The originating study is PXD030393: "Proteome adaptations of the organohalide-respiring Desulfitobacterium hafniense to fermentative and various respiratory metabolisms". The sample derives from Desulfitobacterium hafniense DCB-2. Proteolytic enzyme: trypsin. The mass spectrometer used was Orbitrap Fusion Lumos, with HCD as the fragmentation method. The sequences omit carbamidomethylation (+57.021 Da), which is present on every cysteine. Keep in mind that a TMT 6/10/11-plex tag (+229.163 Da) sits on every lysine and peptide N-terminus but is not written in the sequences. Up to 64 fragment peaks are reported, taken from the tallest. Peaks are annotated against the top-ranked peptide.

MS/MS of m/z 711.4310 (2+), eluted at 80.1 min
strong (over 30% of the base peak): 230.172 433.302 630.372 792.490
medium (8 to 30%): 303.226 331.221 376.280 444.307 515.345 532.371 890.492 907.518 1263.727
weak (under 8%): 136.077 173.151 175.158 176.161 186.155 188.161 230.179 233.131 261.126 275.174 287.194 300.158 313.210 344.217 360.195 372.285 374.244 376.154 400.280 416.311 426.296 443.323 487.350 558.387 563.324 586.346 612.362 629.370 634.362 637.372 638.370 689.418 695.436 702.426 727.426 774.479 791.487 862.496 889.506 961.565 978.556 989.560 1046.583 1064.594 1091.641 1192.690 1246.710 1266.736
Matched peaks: imm(Y) at 136.077, cleaved tag at 230.172, internal-PY-CO at 233.131, internal-PY at 261.126, internal-LAD at 300.158, a1 at 303.226, b1 at 331.221, internal-PYV at 360.195, internal-DPY at 376.154, y1 at 376.280, a2 at 416.311, b2-H2O at 426.296, y2 at 433.302, b2 at 444.307, a3 at 487.350, b3 at 515.345, y3 at 532.371, b4-H2O at 612.362, b4 at 630.372, y4 at 695.436, parent-H2O 2+ at 702.426, b5 at 727.426, y5 at 792.490, a6 at 862.496, y6-H2O at 889.506, b6 at 890.492, y6 at 907.518, a7 at 961.565, y7 at 978.556, b7 at 989.560, b8 at 1046.583, y8 at 1091.641
Peptide candidates: {"TLADPYVGK": 0.99}
Modified residues: only the fixed ones | Calculated mass: 1420.8332 Da | Error: +10.0 ppm | Explained intensity: 86% | Bonds covered: 8 of 8 | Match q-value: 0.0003